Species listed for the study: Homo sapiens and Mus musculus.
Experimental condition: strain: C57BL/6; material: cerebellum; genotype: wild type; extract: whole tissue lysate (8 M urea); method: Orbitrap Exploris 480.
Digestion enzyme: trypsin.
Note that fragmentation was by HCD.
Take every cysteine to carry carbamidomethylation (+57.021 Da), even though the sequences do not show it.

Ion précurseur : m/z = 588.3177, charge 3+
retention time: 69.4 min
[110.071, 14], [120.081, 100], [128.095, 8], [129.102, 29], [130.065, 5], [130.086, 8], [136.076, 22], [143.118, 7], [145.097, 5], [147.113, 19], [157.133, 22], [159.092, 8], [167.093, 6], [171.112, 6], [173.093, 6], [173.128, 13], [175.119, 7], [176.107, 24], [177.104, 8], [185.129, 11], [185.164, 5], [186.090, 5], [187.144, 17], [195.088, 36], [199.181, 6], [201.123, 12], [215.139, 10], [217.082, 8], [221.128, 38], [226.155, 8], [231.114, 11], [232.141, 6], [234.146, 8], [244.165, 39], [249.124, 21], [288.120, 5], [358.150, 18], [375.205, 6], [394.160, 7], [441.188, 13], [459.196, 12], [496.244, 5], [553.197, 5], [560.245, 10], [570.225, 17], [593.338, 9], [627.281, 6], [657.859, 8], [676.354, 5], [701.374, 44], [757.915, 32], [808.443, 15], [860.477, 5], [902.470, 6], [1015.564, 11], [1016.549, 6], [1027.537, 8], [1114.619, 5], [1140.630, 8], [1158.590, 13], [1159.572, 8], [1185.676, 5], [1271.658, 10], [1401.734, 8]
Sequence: FTISEAVLERLEMPK
Posterior probability: 0.99
PTMs: none
Chemical formula: C79H131N19O24S
Theoretical neutral mass: 1761.9335 Da
Precursor error: -1.3 ppm
Backbone bonds with an ion: 11 of 14
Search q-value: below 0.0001
Fragment assignments:
[110.071, 14] [?], [120.081, 100] [Imm-F], [128.095, 8] [?], [129.102, 29] [y1-H2O], [130.065, 5] [?], [130.086, 8] [y1-NH3], [136.076, 22] [?], [143.118, 7] [internal AV-CO], [145.097, 5] [?], [147.113, 19] [y1], [157.133, 22] [?], [159.092, 8] [?], [167.093, 6] [?], [171.112, 6] [internal AV], [173.093, 6] [?], [173.128, 13] [internal IS-CO], [175.119, 7] [?], [176.107, 24] [?], [177.104, 8] [?], [185.129, 11] [?], [185.164, 5] [?], [186.090, 5] [?], [187.144, 17] [internal TI-CO], [195.088, 36] [?], [199.181, 6] [?], [201.123, 12] [internal IS], [215.139, 10] [internal TI], [217.082, 8] [internal SE], [221.128, 38] [a2], [226.155, 8] [y2-H2O], [231.114, 11] [b2-H2O], [232.141, 6] [?], [234.146, 8] [?], [244.165, 39] [y2], [249.124, 21] [b2], [288.120, 5] [internal SEA], [358.150, 18] [?], [375.205, 6] [y3], [394.160, 7] [?], [441.188, 13] [?], [459.196, 12] [?], [496.244, 5] [?], [553.197, 5] [?], [560.245, 10] [?], [570.225, 17] [?], [593.338, 9] [y10 2+], [627.281, 6] [?], [657.859, 8] [y11 2+], [676.354, 5] [?], [701.374, 44] [y12 2+], [757.915, 32] [y13 2+], [808.443, 15] [y14 2+], [860.477, 5] [?], [902.470, 6] [y7], [1015.564, 11] [y8], [1016.549, 6] [?], [1027.537, 8] [?], [1114.619, 5] [y9], [1140.630, 8] [?], [1158.590, 13] [?], [1159.572, 8] [?], [1185.676, 5] [y10], [1271.658, 10] [?], [1401.734, 8] [y12]